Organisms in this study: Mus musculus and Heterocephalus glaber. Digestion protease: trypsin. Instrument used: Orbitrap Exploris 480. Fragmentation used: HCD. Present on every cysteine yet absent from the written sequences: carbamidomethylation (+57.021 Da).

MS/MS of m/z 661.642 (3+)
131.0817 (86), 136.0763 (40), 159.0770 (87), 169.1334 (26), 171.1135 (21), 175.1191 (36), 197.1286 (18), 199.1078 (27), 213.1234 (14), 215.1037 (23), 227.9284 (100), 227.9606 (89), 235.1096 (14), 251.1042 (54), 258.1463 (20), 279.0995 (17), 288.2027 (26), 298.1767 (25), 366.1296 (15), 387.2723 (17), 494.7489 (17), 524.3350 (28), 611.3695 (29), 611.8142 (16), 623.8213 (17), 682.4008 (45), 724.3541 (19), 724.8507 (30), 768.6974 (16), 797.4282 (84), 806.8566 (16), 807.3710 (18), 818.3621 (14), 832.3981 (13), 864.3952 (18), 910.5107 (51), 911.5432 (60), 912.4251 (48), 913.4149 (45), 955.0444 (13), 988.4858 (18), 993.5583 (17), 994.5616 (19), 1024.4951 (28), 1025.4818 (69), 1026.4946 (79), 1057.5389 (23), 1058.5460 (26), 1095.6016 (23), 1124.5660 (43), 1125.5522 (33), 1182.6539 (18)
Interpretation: SAVDYSDSTM(+15.99)LDASHVLR (confidence 0.99)
Mods: oxidation on M10
Formula: C82H131N23O32S
Monoisotopic mass: 1981.9051 Da
Precursor neutral mass: 1981.904 Da
Order taken from the database: S1-A2, D4-Y5, S6-T9
Peak labels: 175.1191 [y1]; 288.2027 [y2]; 387.2723 [y3]; 524.3350 [y4]; 611.3695 [y5]; 682.4008 [y6]; 797.4282 [y7]; 910.5107 [y8]; 1057.5389 [y9]; 724.3541 [y13++]; 159.0770 [b2]; 258.1463 [b3]; 131.0817 [a2]; 366.1296 [internal DYS]; 136.0763 [Y immonium]; 724.8507 [y13++ isotope]; 1058.5460 [y9 isotope]